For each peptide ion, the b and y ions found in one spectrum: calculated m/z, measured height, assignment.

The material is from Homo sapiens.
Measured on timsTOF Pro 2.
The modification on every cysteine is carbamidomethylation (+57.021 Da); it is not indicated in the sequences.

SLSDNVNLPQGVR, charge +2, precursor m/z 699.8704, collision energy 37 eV
403.182 65 b(4)
459.267 35 y(4)
517.225 37 b(5)
556.320 58 y(5)
616.294 13 b(6)
669.404 66 y(6)
730.337 69 b(7)
783.447 81 y(7)
843.421 27 b(8)
882.516 100 y(8)
996.559 37 y(9)
1111.585 34 y(10)
1198.617 5 y(11)

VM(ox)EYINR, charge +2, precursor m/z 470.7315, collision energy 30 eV
247.111 24 b(2)
289.162 30 y(2)
402.246 33 y(3)
539.217 23 b(4)
565.309 47 y(4)
652.301 22 b(5)
694.352 100 y(5)
841.387 33 y(6)

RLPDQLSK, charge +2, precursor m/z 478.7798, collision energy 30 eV
270.192 35 b(2)
347.229 21 y(3)
475.287 48 y(4)
482.272 100 b(4)
610.331 22 b(5)
687.367 17 y(6)
723.415 83 b(6)
810.447 65 b(7)

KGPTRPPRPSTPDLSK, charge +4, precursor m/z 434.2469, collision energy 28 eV
347.229 85 y(3)
540.325 93 b(5)
597.828 100 y(11)²⁺
694.376 87 b(13)²⁺
747.388 84 y(7)
750.918 87 b(14)²⁺
844.441 66 y(8)

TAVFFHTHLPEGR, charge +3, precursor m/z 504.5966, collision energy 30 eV
272.160 73 b(3)
354.693 75 y(6)²⁺
361.183 59 y(3)
405.217 80 y(7)²⁺
458.236 100 y(4)
473.746 48 y(8)²⁺
527.777 76 b(9)²⁺
547.281 76 y(9)²⁺
571.320 65 y(5)
576.303 37 b(10)²⁺
620.815 70 y(10)²⁺
670.349 83 y(11)²⁺
703.356 16 b(6)
708.379 69 y(6)
809.426 79 y(7)
941.463 49 b(8)
946.485 61 y(8)
1093.554 30 y(9)

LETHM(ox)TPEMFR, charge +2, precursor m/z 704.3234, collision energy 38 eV
344.182 63 b(3)
582.270 67 y(4)
679.323 32 y(5)
780.371 100 y(6)
927.406 38 y(7)
955.419 25 b(8)
1165.513 50 y(9)

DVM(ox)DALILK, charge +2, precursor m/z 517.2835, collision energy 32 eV
477.165 43 b(4)
548.202 7 b(5)
557.402 75 y(5)
661.286 20 b(6)
672.429 80 y(6)
819.464 100 y(7)
918.533 65 y(8)

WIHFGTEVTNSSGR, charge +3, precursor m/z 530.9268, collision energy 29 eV
311.151 50 y(6)²⁺
319.172 30 y(3)
406.204 79 y(4)
436.208 100 b(7)²⁺
437.230 34 b(3)
520.247 56 y(5)
584.298 32 b(4)
621.295 52 y(6)
641.319 47 b(5)
720.363 52 y(7)
742.367 26 b(6)
871.410 85 b(7)
970.478 26 b(8)
1071.526 29 b(9)
1154.544 25 y(11)

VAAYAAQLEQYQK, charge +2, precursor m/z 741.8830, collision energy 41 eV
242.150 64 b(3)
405.213 63 b(4)
438.235 49 y(3)
476.250 58 b(5)
547.287 35 b(6)
566.293 56 y(4)
675.346 74 b(7)
695.336 95 y(5)
788.430 48 b(8)
808.420 100 y(6)
917.473 30 b(9)
936.479 82 y(7)
1007.516 98 y(8)
1045.531 40 b(10)
1078.553 93 y(9)
1208.595 44 b(11)
1241.616 36 y(10)
1312.653 53 y(11)
1383.690 24 y(12)

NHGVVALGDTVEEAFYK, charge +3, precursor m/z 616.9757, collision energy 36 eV
252.109 66 b(2)
309.131 58 b(3)
310.176 46 y(2)
346.198 83 b(7)²⁺
408.199 34 b(4)
443.221 51 y(7)²⁺
457.245 75 y(3)
507.267 22 b(5)
528.282 64 y(4)
578.305 100 b(6)
596.801 64 b(12)²⁺
657.324 70 y(5)
691.389 46 b(7)
748.410 31 b(8)
786.367 77 y(6)
863.437 31 b(9)
885.435 13 y(7)
964.485 29 b(10)
986.483 37 y(8)
1063.553 47 b(11)
1101.510 64 y(9)
1158.531 7 y(10)
1192.596 27 b(12)
1271.615 22 y(11)

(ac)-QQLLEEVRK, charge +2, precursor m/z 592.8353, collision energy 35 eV
299.135 65 b(2)
303.214 26 y(2)
412.219 30 b(3)
525.303 45 b(4)
531.325 40 y(4)
654.346 60 b(5)
660.367 27 y(5)
773.452 100 y(6)
886.536 23 y(7)

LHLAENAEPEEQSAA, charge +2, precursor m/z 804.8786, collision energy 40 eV
248.124 26 y(3)
251.150 22 b(2)
364.234 22 b(3)
376.183 24 y(4)
435.271 33 b(4)
505.225 23 y(5)
564.314 21 b(5)
634.268 20 y(6)
678.357 15 b(6)
731.321 62 y(7)
749.394 17 b(7)
860.363 22 y(8)
878.437 100 b(8)
975.489 19 b(9)
1104.532 13 b(10)
1233.575 11 b(11)
1358.607 3 y(13)
1361.633 16 b(12)
1519.702 12 b(14)